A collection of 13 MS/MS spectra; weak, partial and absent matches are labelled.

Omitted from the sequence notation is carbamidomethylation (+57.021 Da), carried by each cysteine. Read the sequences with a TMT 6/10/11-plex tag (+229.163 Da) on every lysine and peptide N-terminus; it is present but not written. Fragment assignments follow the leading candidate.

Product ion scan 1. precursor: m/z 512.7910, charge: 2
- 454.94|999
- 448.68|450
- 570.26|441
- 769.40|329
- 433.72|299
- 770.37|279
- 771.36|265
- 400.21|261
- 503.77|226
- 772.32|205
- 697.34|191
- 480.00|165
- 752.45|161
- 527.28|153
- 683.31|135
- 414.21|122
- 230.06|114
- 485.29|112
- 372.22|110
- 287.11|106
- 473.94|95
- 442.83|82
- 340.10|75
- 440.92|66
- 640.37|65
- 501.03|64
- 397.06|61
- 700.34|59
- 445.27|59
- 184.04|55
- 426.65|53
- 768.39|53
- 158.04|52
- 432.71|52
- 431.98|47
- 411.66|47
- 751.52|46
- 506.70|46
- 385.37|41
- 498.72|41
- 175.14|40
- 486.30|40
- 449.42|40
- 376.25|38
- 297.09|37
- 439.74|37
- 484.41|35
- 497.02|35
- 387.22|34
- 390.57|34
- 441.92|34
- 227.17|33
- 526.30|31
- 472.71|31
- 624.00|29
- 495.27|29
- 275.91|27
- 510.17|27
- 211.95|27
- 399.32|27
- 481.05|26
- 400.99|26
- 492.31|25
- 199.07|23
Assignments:
m/z 158.04: y1-NH3
m/z 175.14: y1
m/z 287.11: b1
m/z 372.22: a2
m/z 400.21: b2
m/z 414.21: y4-H3PO4
m/z 454.94: y3
m/z 485.29: a3
m/z 495.27: b3-H2O
m/z 503.77: precursor-H2O^2+
m/z 527.28: y5-H3PO4
m/z 570.26: b4
m/z 640.37: y6-H3PO4
m/z 683.31: b5
m/z 752.45: b6-H3PO4
Putative peptide: GILGLS[Phospho]R 99%

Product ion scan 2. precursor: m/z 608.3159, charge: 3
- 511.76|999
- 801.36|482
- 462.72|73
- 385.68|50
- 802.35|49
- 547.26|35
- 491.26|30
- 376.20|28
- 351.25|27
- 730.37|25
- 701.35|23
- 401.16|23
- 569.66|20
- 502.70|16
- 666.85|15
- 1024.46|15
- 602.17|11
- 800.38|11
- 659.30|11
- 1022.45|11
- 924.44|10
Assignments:
m/z 351.25: y4^2+
m/z 376.20: y1
m/z 385.68: y5-H3PO4^2+
m/z 401.16: b6^2+
m/z 462.72: y7-H3PO4^2+
m/z 491.26: y2
m/z 511.76: y7^2+
m/z 547.26: y8^2+
m/z 659.30: b4
m/z 701.35: y4
m/z 730.37: b5
m/z 801.36: b6
m/z 802.35: b6 isotope
m/z 924.44: y7-H3PO4
m/z 1022.45: y7
m/z 1024.46: b9-H3PO4
Putative peptide: VSQDAAPGS[Phospho]PLDK 99%

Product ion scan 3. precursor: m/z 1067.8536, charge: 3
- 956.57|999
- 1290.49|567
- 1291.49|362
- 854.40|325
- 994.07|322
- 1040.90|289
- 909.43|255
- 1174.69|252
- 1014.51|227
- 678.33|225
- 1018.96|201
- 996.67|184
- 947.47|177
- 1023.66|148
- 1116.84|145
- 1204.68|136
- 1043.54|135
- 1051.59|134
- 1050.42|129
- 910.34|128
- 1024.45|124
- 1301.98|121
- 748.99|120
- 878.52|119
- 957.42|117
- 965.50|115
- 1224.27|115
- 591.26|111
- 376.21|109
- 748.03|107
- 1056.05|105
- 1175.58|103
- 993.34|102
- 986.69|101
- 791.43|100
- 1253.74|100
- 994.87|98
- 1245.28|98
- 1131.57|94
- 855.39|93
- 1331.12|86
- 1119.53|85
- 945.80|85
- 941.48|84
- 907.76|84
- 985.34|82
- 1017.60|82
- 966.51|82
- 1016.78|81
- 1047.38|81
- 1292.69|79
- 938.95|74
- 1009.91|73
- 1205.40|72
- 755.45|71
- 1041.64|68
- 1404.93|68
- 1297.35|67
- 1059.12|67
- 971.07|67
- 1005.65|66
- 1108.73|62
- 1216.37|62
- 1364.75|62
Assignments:
m/z 376.21: y1
m/z 591.26: y3
m/z 678.33: y4
m/z 755.45: b5
m/z 791.43: y5
m/z 854.40: b6
m/z 855.39: b6 isotope
m/z 878.52: y6
m/z 907.76: y15^2+ or y16-H3PO4^2+
m/z 941.48: b7
m/z 947.47: y7-H3PO4 or y16-H2O^2+
m/z 956.57: y16^2+
m/z 1040.90: y18^2+
m/z 1043.54: b18^2+
m/z 1174.69: y20^2+
m/z 1224.27: y21^2+
m/z 1253.74: b22-H2O^2+
m/z 1290.49: b10
m/z 1291.49: b10 isotope
m/z 1331.12: y23^2+
m/z 1364.75: b25-H3PO4^2+
Putative peptide: TPNNVVST[Phospho]PAPSPDASQLAS[Phospho]SLSSQK 70%; else TPNNVVST[Phospho]PAPSPDASQLASS[Phospho]LSSQK 10%; else TPNNVVS[Phospho]TPAPSPDASQLAS[Phospho]SLSSQK 5%
The fragments leave the site open.

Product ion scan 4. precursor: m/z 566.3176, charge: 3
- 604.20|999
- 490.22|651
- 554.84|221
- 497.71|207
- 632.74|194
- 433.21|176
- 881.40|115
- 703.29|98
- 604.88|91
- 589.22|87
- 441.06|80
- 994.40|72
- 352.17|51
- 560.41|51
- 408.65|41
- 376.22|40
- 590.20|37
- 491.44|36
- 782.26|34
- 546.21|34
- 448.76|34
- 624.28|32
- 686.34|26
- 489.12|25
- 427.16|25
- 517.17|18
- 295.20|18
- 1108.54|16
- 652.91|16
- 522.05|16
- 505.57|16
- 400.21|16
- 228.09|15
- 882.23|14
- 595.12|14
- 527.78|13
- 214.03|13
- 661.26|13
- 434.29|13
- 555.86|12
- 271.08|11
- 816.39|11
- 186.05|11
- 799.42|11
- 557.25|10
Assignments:
m/z 352.17: y5^2+
m/z 376.22: y1
m/z 408.65: y6^2+
m/z 433.21: y2
m/z 434.29: y2 isotope
m/z 441.06: b6^2+
m/z 448.76: b7-H3PO4^2+
m/z 490.22: y3
m/z 497.71: b7^2+
m/z 554.84: b8^2+
m/z 560.41: precursor-H2O^3+
m/z 589.22: y4
m/z 590.20: y4 isotope
m/z 604.20: b9^2+
m/z 632.74: b10^2+
m/z 686.34: y5-NH3
m/z 703.29: y5
m/z 782.26: b5
m/z 816.39: y6
m/z 881.40: b6
m/z 882.23: b6 isotope
m/z 994.40: b7
Putative peptide: ASS[Phospho]LNVLNVGGK 55%; else AS[Phospho]SLNVLNVGGK 45%
The fragments leave the site open.

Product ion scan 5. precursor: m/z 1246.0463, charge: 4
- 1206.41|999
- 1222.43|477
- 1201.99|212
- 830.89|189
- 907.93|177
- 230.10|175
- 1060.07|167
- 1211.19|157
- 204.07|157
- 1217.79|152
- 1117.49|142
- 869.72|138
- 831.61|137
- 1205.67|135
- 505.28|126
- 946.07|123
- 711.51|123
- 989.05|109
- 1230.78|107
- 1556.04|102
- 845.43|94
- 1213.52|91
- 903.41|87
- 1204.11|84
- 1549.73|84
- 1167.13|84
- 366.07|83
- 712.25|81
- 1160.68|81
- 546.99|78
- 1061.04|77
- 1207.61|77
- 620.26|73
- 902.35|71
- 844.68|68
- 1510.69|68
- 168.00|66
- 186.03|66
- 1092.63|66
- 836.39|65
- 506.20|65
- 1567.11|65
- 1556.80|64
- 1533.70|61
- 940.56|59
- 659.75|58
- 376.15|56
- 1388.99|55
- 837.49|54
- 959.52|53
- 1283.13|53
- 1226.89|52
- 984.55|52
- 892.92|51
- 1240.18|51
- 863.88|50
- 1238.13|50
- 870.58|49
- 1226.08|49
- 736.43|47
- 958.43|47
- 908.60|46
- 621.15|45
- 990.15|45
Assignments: no ion series assigned
Putative peptide: none found

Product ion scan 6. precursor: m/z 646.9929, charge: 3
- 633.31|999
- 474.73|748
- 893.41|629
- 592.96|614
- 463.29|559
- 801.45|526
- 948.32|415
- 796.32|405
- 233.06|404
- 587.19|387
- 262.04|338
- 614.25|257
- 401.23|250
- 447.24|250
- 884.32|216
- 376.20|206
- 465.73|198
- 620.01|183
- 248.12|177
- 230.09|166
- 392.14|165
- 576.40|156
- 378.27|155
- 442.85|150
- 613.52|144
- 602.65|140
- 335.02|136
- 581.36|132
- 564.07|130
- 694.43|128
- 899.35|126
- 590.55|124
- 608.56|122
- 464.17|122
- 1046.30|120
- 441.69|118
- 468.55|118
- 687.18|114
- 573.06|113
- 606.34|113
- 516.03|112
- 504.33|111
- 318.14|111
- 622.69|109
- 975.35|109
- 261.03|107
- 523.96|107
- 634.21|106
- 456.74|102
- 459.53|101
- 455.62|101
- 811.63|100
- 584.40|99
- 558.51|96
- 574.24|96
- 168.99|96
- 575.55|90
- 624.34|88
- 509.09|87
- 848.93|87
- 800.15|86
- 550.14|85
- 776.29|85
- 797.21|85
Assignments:
m/z 376.20: y1
m/z 401.23: b6-H3PO4^2+
m/z 447.24: y6^2+
m/z 463.29: y2
m/z 464.17: y2 isotope
m/z 474.73: b7-H3PO4^2+
m/z 576.40: y3
m/z 633.31: y4
m/z 634.21: y4 isotope
m/z 796.32: y5
m/z 797.21: y5 isotope
m/z 893.41: y6
m/z 899.35: b6
m/z 948.32: b7-H3PO4
m/z 1046.30: b7
Putative peptide: STLS[Phospho]SNM[Oxidation]PYGLSK 45%; else S[Phospho]TLSSNM[Oxidation]PYGLSK 20%; else STLSS[Phospho]NM[Oxidation]PYGLSK 20%; else ST[Phospho]LSSNM[Oxidation]PYGLSK 10%
The fragments leave the site open.

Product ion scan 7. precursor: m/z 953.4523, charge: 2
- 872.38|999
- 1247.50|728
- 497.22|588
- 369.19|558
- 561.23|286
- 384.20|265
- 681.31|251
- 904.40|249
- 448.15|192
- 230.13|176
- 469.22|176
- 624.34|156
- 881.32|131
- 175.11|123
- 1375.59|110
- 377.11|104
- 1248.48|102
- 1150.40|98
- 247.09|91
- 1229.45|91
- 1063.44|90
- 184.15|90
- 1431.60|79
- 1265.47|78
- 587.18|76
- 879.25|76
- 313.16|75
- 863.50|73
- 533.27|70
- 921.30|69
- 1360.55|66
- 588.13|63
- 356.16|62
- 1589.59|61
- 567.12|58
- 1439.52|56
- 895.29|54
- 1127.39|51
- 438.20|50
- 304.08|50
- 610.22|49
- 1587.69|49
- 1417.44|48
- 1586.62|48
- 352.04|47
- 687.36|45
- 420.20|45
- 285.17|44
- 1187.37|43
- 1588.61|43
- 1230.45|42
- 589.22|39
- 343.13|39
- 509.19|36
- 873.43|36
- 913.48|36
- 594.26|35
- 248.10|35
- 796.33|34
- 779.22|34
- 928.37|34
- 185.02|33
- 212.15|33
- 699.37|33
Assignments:
m/z 175.11: y1
m/z 352.04: y3-NH3
m/z 369.19: y3
m/z 377.11: b1
m/z 420.20: a2
m/z 438.20: y4-H3PO4
m/z 448.15: b2
m/z 509.19: y5-H3PO4
m/z 533.27: a3
m/z 561.23: b3
m/z 610.22: y6-H3PO4
m/z 624.34: y12-H3PO4^2+
m/z 681.31: y7-H3PO4
m/z 779.22: y7
m/z 796.33: y8-H3PO4
m/z 904.40: precursor-H3PO4^2+
m/z 1127.39: b8
m/z 1150.40: y11-H3PO4
m/z 1247.50: y12-H3PO4
m/z 1248.48: y11
m/z 1360.55: y13-H3PO4
m/z 1431.60: y14-H3PO4
m/z 1439.52: b12-H3PO4
Putative peptide: M[Oxidation]ALPPQEDATAS[Phospho]PPR 99%

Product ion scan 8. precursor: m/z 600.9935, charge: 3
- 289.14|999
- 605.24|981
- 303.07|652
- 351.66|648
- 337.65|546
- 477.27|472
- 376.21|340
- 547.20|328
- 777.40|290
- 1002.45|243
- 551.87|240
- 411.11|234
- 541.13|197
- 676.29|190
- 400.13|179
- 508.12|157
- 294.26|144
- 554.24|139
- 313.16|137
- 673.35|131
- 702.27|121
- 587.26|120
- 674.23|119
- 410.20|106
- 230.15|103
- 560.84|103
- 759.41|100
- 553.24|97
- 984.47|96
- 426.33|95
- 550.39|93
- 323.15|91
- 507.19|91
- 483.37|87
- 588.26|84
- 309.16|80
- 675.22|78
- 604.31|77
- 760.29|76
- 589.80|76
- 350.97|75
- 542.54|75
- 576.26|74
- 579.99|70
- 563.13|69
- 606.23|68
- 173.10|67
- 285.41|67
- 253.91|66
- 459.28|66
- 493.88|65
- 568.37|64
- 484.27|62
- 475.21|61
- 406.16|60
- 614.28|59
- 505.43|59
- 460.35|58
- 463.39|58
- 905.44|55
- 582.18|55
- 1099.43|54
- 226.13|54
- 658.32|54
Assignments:
m/z 303.07: y3^2+ or b3^2+
m/z 376.21: y1
m/z 400.13: b6-H3PO4^2+ or b5^2+
m/z 410.20: b2-H3PO4
m/z 411.11: b1
m/z 459.28: y2-H2O
m/z 477.27: y2
m/z 507.19: b3-H3PO4
m/z 508.12: b2
m/z 550.39: y8^2+
m/z 554.24: b8-H2O^2+
m/z 563.13: b8^2+
m/z 587.26: b3-H2O or y3-H2O
m/z 604.31: b4-H3PO4
m/z 605.24: b3 or y3
m/z 658.32: y4-H2O
m/z 676.29: y4
m/z 702.27: b4
m/z 759.41: y5-H2O
m/z 777.40: y5
m/z 905.44: y6
m/z 984.47: y7-H2O
m/z 1002.45: y7
m/z 1099.43: y8
Putative peptide: T[Phospho]PPPPPQTAQTK 99%

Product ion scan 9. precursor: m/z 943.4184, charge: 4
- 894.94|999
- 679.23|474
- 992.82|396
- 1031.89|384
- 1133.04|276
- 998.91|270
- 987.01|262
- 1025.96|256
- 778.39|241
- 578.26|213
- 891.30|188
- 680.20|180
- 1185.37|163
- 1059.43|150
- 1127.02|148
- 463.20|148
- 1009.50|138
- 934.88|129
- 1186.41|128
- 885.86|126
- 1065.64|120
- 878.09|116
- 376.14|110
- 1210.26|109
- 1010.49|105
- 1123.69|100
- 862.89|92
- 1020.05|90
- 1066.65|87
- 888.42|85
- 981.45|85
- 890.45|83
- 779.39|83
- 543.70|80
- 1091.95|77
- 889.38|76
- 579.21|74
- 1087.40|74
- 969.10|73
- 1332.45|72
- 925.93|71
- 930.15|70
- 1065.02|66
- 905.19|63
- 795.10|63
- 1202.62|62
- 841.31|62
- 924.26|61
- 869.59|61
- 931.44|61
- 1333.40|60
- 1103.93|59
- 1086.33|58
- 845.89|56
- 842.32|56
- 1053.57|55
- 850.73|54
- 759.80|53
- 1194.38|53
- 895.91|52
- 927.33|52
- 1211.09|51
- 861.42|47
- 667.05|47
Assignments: no ion series assigned
Putative peptide: unassigned

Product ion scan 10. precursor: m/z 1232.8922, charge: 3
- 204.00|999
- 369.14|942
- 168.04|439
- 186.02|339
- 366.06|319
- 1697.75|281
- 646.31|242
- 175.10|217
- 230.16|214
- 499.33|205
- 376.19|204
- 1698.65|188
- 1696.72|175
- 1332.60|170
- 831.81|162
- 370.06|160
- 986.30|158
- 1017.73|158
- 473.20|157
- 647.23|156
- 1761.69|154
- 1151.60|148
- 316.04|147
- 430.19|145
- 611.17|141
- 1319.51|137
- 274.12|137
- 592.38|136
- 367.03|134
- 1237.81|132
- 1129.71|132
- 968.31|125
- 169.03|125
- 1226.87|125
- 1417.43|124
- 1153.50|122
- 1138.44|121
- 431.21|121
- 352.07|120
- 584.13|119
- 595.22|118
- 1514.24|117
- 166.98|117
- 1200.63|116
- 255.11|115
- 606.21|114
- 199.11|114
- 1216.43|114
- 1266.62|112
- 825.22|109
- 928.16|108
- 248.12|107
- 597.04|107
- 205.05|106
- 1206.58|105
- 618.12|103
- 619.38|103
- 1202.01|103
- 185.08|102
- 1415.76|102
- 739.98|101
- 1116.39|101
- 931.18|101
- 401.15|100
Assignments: no ion series assigned
Putative peptide: unknown

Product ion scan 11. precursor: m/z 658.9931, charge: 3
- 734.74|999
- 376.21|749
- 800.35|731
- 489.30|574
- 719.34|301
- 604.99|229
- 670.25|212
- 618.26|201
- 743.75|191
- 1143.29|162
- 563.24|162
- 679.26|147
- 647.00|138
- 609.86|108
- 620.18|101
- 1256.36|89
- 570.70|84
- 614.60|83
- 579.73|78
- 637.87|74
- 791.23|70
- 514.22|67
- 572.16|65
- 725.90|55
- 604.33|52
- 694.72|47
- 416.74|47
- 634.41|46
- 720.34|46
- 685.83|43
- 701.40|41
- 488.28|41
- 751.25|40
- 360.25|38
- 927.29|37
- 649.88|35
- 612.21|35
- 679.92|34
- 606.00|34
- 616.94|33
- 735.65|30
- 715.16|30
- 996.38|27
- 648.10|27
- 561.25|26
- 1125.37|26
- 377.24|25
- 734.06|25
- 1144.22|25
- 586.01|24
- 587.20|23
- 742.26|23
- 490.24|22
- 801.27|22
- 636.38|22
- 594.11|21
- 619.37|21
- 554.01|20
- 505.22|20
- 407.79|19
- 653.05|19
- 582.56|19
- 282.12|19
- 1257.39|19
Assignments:
m/z 360.25: y4^2+
m/z 376.21: y1
m/z 377.24: y1 isotope
m/z 416.74: y5^2+
m/z 489.30: y2
m/z 490.24: y2 isotope
m/z 563.24: b9-H2O^2+
m/z 572.16: b9^2+
m/z 579.73: b10-H3PO4^2+
m/z 618.26: y3
m/z 619.37: y3 isotope
m/z 620.18: b10-H2O^2+ or b10-NH3^2+
m/z 670.25: b11-H2O^2+
m/z 679.26: b11^2+
m/z 694.72: b12-H3PO4^2+
m/z 701.40: y4-H2O
m/z 715.16: b5
m/z 719.34: y4
m/z 720.34: y4 isotope
m/z 734.74: b12-H2O^2+
m/z 743.75: b12^2+
m/z 751.25: b13-H3PO4^2+
m/z 791.23: b13-H2O^2+
m/z 800.35: b13^2+
m/z 927.29: b7
m/z 996.38: b8-H2O
m/z 1125.37: b9-H2O
m/z 1143.29: b9
m/z 1144.22: b9 isotope
m/z 1256.36: b10
m/z 1257.39: b10 isotope
Putative peptide: SGSSS[Phospho]PDSEITELK 55%; else SGSS[Phospho]SPDSEITELK 25%; else SGS[Phospho]SSPDSEITELK 15%
The fragments leave the site open.

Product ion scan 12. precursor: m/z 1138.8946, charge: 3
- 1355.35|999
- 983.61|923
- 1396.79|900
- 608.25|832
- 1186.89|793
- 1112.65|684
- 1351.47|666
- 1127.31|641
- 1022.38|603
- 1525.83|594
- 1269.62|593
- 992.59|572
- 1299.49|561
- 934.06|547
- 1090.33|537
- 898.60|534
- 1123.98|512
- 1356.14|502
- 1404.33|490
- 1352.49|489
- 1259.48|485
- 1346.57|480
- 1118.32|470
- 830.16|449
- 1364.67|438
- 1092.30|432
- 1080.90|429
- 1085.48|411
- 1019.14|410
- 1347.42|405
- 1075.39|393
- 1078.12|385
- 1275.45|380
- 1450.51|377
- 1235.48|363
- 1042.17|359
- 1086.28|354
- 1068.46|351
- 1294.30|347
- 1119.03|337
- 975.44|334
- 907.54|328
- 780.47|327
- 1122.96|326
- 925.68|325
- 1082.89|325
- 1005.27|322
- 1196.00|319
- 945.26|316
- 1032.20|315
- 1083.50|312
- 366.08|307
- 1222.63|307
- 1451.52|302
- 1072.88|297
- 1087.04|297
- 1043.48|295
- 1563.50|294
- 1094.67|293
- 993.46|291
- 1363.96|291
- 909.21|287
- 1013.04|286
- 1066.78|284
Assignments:
m/z 608.25: y5
m/z 780.47: y7
m/z 830.16: y15^2+ or b14-H3PO4^2+
m/z 909.21: y8
m/z 934.06: b16-H3PO4^2+
m/z 1019.14: b18-H3PO4^2+
m/z 1068.46: b18^2+
m/z 1078.12: y20^2+
m/z 1196.00: y22^2+
m/z 1346.57: y25^2+ or b23^2+
m/z 1351.47: y12
m/z 1352.49: y12 isotope
m/z 1355.35: b24-H3PO4^2+
m/z 1404.33: b24^2+
m/z 1450.51: y13
m/z 1451.52: y13 isotope
Putative peptide: RLS[Phospho]GTEAHVLGLVNHAVAQNEEGDAAYQR 65%; else RLSGT[Phospho]EAHVLGLVNHAVAQNEEGDAAYQR 30%
The fragments leave the site open.

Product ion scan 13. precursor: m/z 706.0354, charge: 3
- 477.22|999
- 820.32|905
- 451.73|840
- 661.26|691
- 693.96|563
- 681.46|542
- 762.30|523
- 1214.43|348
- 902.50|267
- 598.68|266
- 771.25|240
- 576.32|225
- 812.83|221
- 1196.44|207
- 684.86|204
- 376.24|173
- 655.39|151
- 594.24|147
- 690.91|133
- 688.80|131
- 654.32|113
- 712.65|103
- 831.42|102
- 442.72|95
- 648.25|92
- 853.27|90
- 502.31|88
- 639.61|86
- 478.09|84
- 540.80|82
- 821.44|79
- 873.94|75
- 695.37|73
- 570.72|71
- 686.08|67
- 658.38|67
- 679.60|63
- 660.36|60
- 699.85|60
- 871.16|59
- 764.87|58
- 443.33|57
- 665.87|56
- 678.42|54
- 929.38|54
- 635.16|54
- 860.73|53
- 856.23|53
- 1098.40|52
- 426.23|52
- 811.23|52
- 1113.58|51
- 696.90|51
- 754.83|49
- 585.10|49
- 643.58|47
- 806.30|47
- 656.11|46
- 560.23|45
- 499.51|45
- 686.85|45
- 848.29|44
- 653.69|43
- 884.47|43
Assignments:
m/z 376.24: y1
m/z 451.73: y6^2+
m/z 477.22: y2
m/z 478.09: y2 isotope
m/z 502.31: y7^2+
m/z 576.32: y3
m/z 594.24: y9^2+
m/z 598.68: b10-H2O^2+
m/z 762.30: b6
m/z 764.87: y12^2+
m/z 771.25: b13^2+ or b14-H3PO4^2+
m/z 812.83: y13-NH3^2+ or y13-H2O^2+
m/z 820.32: b14^2+
m/z 831.42: b7-H3PO4
m/z 902.50: y6
m/z 929.38: b7
m/z 1196.44: b10-H2O
m/z 1214.43: b10
Putative peptide: TSGLSSS[Phospho]PSTPTQVTK 65%; else TSGLS[Phospho]SSPSTPTQVTK 15%; else TSGLSS[Phospho]SPSTPTQVTK 10%; else TS[Phospho]GLSSSPSTPTQVTK 10%
The fragments leave the site open.

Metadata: Species: Homo sapiens. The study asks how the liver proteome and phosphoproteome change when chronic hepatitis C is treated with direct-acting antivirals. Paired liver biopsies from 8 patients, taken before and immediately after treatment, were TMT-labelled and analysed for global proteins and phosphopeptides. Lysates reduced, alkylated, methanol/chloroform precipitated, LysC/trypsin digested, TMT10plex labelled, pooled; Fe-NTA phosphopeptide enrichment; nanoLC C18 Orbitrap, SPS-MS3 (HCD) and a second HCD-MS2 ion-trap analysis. The mass spectrometer used for acquisition was Orbitrap Fusion. Fragment tolerance: 0.5 m/z.